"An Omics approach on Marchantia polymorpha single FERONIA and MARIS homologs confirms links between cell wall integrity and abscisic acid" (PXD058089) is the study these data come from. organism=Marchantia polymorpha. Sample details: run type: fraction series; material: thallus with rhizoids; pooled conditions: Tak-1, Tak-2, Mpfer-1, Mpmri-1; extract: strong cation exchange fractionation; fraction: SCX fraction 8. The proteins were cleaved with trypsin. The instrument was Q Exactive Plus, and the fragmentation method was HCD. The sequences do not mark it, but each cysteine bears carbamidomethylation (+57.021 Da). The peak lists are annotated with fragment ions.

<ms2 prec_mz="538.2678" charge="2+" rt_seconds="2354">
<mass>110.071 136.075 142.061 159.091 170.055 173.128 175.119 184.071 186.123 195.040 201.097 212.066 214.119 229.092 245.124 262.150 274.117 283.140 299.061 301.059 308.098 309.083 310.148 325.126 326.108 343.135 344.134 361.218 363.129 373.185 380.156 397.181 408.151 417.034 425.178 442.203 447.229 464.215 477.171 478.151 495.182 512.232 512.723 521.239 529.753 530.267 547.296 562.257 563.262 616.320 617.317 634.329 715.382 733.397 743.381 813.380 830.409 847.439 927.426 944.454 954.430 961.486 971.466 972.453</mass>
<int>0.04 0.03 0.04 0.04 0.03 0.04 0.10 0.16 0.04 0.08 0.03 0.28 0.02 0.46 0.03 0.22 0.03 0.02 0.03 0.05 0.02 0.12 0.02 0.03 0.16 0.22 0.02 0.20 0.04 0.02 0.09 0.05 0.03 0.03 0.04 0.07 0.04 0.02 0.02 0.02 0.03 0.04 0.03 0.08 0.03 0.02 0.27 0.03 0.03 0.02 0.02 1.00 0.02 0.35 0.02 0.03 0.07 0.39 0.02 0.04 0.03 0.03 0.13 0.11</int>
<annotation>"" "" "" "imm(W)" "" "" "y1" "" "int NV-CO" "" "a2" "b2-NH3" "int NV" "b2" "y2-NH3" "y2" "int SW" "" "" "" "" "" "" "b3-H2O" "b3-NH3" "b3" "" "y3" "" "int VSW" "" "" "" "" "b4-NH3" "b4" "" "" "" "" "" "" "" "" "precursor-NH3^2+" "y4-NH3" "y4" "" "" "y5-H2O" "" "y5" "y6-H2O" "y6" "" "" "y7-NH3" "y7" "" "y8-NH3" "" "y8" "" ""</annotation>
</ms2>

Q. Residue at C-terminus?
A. Residue: arginine (R).

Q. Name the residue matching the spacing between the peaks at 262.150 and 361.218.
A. The difference is 99.068, which corresponds to valine (V), residue mass 99.068.

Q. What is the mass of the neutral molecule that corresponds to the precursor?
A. 1074.521 Da, from (m/z − 1.00728) × 2.

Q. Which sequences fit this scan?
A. NNNVSWVSR - 99%